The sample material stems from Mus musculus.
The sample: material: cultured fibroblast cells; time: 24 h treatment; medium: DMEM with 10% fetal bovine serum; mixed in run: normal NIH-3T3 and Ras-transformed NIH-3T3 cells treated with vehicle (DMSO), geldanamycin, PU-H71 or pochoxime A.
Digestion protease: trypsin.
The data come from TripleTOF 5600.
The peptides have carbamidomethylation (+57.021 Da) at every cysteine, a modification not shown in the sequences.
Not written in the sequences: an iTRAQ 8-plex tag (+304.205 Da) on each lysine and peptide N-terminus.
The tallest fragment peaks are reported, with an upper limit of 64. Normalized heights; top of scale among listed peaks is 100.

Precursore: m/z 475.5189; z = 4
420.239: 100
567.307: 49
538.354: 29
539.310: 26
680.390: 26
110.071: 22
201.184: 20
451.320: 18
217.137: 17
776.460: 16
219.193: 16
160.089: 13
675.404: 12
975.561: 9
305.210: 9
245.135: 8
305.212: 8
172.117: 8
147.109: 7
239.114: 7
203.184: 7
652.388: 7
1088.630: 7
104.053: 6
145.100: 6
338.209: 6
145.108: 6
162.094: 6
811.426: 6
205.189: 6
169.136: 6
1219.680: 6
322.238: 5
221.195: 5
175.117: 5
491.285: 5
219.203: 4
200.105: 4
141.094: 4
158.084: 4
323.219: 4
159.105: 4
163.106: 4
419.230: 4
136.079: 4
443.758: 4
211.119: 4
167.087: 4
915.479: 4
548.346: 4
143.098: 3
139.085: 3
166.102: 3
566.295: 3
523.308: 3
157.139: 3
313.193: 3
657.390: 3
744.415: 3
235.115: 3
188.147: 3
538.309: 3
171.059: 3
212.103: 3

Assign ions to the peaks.
420.24 = b1; 567.31 = b2; 538.35 = y2; 539.31 = a2; 680.39 = b3; 110.07 = immonium H; 451.32 = y1; 776.46 = y4; 675.40 = y3; 975.56 = y6; 305.21 = cleaved tag; 239.11 = TH internal; 652.39 = a3; 1088.63 = y7; 104.05 = immonium M; 338.21 = y3++; 811.43 = b4; 1219.68 = y8; 200.11 = AQ internal; 443.76 = y5-H2O++; 211.12 = TH-CO internal; 657.39 = y3-H2O

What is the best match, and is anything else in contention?
DFLMLAQTHSK
Estimated confidence: 0.99

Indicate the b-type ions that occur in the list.
b1, b2, b3 and b4.

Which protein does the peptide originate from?
Oxysterol-binding protein 1 (Osbp, Q3B7Z2), residues 276 to 286.